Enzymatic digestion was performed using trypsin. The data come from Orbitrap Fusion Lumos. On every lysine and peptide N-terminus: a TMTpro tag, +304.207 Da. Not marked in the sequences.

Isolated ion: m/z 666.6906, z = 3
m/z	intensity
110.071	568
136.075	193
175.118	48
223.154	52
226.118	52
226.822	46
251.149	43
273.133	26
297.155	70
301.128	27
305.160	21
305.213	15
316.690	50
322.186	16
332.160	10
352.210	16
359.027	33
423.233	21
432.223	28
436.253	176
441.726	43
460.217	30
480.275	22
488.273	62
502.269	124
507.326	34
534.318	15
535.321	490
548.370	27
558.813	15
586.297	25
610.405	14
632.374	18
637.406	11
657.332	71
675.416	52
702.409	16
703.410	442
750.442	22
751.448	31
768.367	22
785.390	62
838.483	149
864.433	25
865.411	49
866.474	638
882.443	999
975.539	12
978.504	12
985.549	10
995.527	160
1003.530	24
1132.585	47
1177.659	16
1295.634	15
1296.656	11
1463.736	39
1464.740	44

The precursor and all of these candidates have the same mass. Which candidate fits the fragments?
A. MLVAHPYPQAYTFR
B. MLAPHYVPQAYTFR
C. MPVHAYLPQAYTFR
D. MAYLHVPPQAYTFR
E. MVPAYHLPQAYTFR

Chosen: E (MVPAYHLPQAYTFR). Matched fragment ions of the b and y series: 10 for A, 10 for B, 14 for C, 10 for D and 19 for E.

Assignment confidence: confident
Interpreted peaks: 110.071 imm H | 136.075 imm Y | 175.118 y1 | 223.154 HL-CO internal | 226.118 PQ internal | 251.149 HL internal | 273.133 YH-CO internal | 297.155 PQA internal | 301.128 YH internal | 305.160 y2-NH3 | 305.213 intact tag | 322.186 y2 | 332.160 PAY internal | 423.233 y3 | 436.253 b1 | 441.726 y7²⁺ | 460.217 PQAY internal | 502.269 b6²⁺ | 507.326 a2 | 535.321 b2 | 558.813 b7²⁺ | 586.297 y4 | 632.374 b3 | 657.332 y5 | 675.416 a4 | 703.410 b4 | 768.367 y6-NH3 | 785.390 y6 | 838.483 a5 | 864.433 y7-H2O | 865.411 y7-NH3 | 866.474 b5 | 882.443 y7 | 975.539 a6 | 978.504 y8-NH3 | 995.527 y8 | 1003.530 b6 | 1132.585 y9 | 1463.736 y12 | 1464.740 y12 M+1